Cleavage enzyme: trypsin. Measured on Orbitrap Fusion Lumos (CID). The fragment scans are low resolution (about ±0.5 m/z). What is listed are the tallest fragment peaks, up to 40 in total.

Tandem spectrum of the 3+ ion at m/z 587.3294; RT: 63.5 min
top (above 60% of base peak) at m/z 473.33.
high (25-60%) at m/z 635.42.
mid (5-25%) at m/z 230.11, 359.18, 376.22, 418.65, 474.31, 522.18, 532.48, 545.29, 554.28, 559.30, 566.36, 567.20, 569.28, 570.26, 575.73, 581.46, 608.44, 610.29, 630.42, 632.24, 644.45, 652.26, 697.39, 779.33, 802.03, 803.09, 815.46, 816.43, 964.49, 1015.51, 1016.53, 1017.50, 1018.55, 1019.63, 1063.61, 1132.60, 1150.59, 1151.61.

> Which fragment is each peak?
{"y1": 376.22, "y2": 473.33, "y3": 610.29, "y4": 697.39, "y9^2": 608.44, "b3": 545.29, "b4": 632.24, "b5": 779.33, "b6^2": 418.65, "b7": 964.49, "b8": 1063.61, "b8^2": 532.48, "b9": 1150.59, "b9^2": 575.73, "b10^2": 644.45, "y1-NH3": 359.18, "b9-H2O": 1132.60, "b10-H2O^2": 635.42, "parent-H2O^3": 581.46, "y2 13C": 474.31, "b9 13C": 1151.61}

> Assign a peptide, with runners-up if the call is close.
(+229.16)-SIDSFGQVSHPK(+229.16) (high)

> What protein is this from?
Spermatogenesis-associated serine-rich protein 2 (SPATS2, Q86XZ4), residues 364 to 375.

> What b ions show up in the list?
b3, b4, b5, b6, b7, b8, b9 and b10.

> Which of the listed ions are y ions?
y1, y2, y3, y4 and y9.

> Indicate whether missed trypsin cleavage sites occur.
No missed sites.